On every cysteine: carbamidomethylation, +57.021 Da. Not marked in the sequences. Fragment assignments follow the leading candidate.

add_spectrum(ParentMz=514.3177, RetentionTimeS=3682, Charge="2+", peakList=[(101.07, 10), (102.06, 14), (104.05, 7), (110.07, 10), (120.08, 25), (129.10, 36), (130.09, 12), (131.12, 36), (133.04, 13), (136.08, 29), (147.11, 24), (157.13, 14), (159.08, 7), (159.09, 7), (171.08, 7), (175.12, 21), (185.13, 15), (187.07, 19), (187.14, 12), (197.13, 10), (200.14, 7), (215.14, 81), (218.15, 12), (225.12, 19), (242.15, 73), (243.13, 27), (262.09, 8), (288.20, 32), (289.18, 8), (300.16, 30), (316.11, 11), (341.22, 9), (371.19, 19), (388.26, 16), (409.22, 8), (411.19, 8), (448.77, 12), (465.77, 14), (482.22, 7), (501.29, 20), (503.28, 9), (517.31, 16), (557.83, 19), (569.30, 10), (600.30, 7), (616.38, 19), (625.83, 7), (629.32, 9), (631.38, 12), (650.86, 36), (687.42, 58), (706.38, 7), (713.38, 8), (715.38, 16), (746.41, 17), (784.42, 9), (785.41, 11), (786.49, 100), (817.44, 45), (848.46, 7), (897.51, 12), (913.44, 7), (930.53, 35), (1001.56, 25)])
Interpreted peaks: 175.12 -> y(1) +R; 288.20 -> y(2) +L; 517.31 -> y(4) +QT; 616.38 -> y(5) +V; 687.42 -> y(6) +A; 786.49 -> y(7) +V; 242.15 -> b(2) +LQ; 341.22 -> b(3) +V; 897.51 -> y(8)-NH3; 448.77 -> y(8)-H2O^2; 225.12 -> b(2)-NH3; 101.07 -> imm. Q
Peptide candidates:
1. LQVAVQTLR (secure)
PTMs: none
Precursor mass error: +2.2 ppm
Cleavages seen: 6 of 8
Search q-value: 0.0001
Protein: Rab15 effector protein (Rep15, Q9D7T1)
Probable second peptide in the scan: LEGELALADKDVAAK (3+, m/z 514.95): 147.11 -> y(1); 218.15 -> y(2); 243.13 -> b(2); 300.16 -> b(3); 388.26 -> y(4); 503.28 -> y(5); 631.38 -> y(6); 746.41 -> y(7); 817.44 -> y(8); 930.53 -> y(9); 1001.56 -> y(10)

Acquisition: The sample under study is from Mus musculus. Sample details: genotype: wild type; health: healthy. Enzymatic digestion was performed using trypsin. Tandem mass spectra were obtained on Q Exactive HF-X by means of HCD fragmentation.